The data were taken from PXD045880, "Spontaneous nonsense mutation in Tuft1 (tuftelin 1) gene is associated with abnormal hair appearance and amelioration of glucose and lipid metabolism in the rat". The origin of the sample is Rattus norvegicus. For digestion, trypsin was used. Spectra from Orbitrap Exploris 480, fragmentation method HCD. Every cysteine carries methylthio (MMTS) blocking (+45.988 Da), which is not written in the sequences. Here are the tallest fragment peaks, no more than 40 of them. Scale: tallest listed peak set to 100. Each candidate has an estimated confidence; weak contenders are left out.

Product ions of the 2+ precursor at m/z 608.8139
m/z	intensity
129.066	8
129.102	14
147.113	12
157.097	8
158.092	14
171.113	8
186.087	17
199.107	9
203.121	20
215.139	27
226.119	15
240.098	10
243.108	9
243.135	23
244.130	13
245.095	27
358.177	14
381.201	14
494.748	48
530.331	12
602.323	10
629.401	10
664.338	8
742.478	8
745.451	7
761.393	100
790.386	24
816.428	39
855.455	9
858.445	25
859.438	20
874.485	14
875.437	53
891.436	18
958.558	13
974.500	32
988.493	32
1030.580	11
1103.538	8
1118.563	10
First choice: IEGTPLEAMQK, 0.85 or PM[Oxidation]LPPNAFQGK picked at isotope +1, 0.05
More than one peptide fits the precursor and some of the fragments.
Share of listed intensity explained: 20% | Backbone bonds with an ion: 4 of 10 | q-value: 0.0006 | Neutral mass: 1215.613 Da | Stretches of unproven order: G3-T4, P5-Q10
Peak assignments under the best match: [(129.102, "y1-H2O"), (147.113, "y1"), (215.139, "a2"), (243.135, "b2"), (816.428, "y7"), (974.500, "y9"), (1103.538, "y10")]